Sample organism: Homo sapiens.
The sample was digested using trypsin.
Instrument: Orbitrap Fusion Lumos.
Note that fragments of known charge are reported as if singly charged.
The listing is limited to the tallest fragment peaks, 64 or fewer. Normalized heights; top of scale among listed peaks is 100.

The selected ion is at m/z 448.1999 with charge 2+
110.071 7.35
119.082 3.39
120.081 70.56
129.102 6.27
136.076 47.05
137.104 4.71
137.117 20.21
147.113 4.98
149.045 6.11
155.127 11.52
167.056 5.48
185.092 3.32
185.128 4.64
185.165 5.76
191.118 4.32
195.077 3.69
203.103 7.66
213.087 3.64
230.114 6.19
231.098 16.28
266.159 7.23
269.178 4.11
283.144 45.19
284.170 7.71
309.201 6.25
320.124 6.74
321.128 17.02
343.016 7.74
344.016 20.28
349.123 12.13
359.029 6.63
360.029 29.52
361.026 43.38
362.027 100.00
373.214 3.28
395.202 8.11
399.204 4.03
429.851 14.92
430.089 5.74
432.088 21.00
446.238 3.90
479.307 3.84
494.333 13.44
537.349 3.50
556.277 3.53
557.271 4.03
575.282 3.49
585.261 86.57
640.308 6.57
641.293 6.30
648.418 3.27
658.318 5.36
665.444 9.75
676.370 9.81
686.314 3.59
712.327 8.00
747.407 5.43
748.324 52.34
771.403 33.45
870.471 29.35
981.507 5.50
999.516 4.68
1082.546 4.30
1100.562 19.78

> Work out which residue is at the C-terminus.
K = lysine.

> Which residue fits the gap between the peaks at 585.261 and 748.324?
The distance between the peaks is 163.063, which fits the residue mass of tyrosine (Y), 163.063.

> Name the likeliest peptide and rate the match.
FYGDEEK(+8.01) (0.98)

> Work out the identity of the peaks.
120.08 [immonium F]; 136.08 [immonium Y]; 137.12 [y1-H2O]; 155.13 [y1]; 266.16 [y2-H2O]; 283.14 [a2]; 284.17 [y2]; 395.20 [y3-H2O]; 585.26 [y5]; 748.32 [y6]